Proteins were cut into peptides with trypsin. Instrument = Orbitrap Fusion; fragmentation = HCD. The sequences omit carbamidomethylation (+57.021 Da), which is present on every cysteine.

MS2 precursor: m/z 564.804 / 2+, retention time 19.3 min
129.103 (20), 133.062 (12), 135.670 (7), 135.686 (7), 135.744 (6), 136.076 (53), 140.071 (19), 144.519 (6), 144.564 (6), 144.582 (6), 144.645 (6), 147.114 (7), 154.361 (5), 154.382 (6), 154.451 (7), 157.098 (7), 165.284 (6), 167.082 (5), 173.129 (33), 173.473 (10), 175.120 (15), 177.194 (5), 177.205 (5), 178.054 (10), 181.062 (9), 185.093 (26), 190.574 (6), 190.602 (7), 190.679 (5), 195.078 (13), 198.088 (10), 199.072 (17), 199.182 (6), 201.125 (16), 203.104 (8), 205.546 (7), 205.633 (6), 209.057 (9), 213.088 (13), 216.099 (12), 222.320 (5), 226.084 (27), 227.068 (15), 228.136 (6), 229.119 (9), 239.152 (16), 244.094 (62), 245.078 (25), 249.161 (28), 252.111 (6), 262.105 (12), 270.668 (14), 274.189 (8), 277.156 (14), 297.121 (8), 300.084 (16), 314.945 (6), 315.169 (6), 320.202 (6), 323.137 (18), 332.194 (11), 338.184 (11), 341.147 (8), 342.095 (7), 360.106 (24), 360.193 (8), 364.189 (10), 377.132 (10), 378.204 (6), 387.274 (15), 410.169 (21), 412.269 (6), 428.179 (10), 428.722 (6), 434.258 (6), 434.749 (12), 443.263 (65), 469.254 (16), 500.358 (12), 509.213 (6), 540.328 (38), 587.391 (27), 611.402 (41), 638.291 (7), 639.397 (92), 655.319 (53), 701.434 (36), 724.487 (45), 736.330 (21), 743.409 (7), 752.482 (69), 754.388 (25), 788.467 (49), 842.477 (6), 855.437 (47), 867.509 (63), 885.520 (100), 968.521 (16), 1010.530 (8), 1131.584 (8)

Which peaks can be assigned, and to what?
175.120 y(1)
274.189 y(2)
387.274 y(3)
500.358 y(4)
587.391 y(5)
701.434 y(6)
788.467 y(7)
885.520 y(8)
443.263 y(8) 2+
244.094 b(2)
341.147 b(3)
428.179 b(4)
867.509 y(8)-H2O
434.258 y(8)-H2O 2+
434.749 y(8)-NH3 2+
226.084 b(2)-H2O
227.068 b(2)-NH3
323.137 b(3)-H2O
410.169 b(4)-H2O
216.099 a(2)
315.169 internal-NSL

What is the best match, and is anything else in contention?
ENPSNSLLVR
Confidence: almost certain
Another precursor seems to contribute: ETQSIYLTVGEHNAK (3+), giving y(1) 147.114, y(3) 332.194, y(4) 469.254, y(6) 655.319, y(7) 754.388, y(8) 855.437, y(9) 968.521, y(10) 1131.584